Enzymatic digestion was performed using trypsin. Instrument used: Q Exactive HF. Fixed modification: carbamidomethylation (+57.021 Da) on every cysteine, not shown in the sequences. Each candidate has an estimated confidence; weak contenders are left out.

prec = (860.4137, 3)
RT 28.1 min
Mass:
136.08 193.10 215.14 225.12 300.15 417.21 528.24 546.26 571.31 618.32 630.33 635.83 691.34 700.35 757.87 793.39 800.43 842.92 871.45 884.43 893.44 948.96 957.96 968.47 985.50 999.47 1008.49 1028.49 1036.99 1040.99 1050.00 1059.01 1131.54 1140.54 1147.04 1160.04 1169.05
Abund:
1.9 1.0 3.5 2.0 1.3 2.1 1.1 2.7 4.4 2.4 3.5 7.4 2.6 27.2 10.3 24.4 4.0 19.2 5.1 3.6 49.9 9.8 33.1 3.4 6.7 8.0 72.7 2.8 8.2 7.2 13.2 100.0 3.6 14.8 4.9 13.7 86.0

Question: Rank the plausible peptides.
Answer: ELGYTTETVADEERNAGLGNGGLGR
Confidence: secure, 99%

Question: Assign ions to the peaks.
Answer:
630.33,y7
800.43,y9
571.31,y12^2
635.83,y13^2
700.35,y14^2
757.87,y15^2
793.39,y16^2
842.92,y17^2
893.44,y18^2
957.96,y19^2
1008.49,y20^2
1059.01,y21^2
1140.54,y22^2
1169.05,y23^2
300.15,b3
691.34,y14-18^2
884.43,y18-18^2
948.96,y19-18^2
999.47,y20-18^2
1050.00,y21-18^2
1131.54,y22-18^2
1160.04,y23-18^2
225.12,b2-18
546.26,b5-18
215.14,a2
136.08,imm. Y

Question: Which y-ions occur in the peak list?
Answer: y7, y9, y12, y13, y14, y15, y16, y17, y18, y19, y20, y21, y22 and y23.

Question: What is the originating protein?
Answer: Alpha-1,4 glucan phosphorylase (PPAR00522_LOCUS10682, A0A7S0V133, Polytomella parva), residues 148 to 172.